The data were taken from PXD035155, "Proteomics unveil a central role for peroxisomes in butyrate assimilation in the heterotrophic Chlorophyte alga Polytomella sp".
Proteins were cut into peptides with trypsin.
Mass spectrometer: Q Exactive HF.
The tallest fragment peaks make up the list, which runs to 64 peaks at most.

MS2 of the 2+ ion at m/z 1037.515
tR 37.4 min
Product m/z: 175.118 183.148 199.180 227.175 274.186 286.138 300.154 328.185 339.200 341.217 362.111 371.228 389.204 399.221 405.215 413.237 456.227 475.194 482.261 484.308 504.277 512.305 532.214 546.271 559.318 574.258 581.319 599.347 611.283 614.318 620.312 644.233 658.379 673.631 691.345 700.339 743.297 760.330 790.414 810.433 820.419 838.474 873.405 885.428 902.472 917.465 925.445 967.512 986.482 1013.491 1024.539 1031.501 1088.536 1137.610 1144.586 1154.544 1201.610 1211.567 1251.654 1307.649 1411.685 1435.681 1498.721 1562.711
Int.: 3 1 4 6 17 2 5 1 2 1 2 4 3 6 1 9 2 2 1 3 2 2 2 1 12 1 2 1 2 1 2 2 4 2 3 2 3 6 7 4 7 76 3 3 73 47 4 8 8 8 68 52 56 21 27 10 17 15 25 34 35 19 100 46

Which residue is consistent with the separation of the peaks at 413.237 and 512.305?
The distance between the peaks is 99.068, which fits the residue mass of valine (V), 99.068.

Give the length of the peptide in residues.
Residue count: 19.

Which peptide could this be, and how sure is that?
ILADVSC[Carbamidomethyl]NLGEPM[Oxidation]VGIDVR [secure, 99%]

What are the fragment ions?
175.12 is y1; 199.18 is a2; 227.18 is b2; 274.19 is y2; 286.14 is int(ADV); 300.15 is int(LAD); 328.19 is int(IDV); 362.11 is int(SC[Carbamidomethyl]N); 389.20 is y3; 399.22 is int(LADV); 413.24 is b4; 475.19 is int(SC[Carbamidomethyl]NL); 484.31 is a5; 512.31 is b5; 559.32 is y5; 581.32 is b6-H2O; 599.35 is b6; 658.38 is y6; 838.47 is y8-CH4SO; 873.41 is b8; 902.47 is y8; 967.51 is y9-CH4SO; 986.48 is b9; 1013.49 is y9-H2O; 1024.54 is y10-CH4SO; 1031.50 is y9; 1088.54 is y10; 1154.54 is b11-H2O; 1201.61 is y11; 1251.65 is y12-CH4SO; 1411.69 is y13-CH4SO; 1498.72 is y14-CH4SO; 1562.71 is y14

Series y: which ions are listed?
y1, y2, y3, y5, y6, y8, y9, y10, y11 and y14.

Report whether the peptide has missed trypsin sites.
Count: 0.

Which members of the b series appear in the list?
b2, b4, b5, b6, b8 and b9.

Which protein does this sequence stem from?
pyridoxal 5'-phosphate synthase (glutamine hydrolyzing) (PPAR00522_LOCUS1067, A0A7S0UN04, Polytomella parva), residues 266 to 284.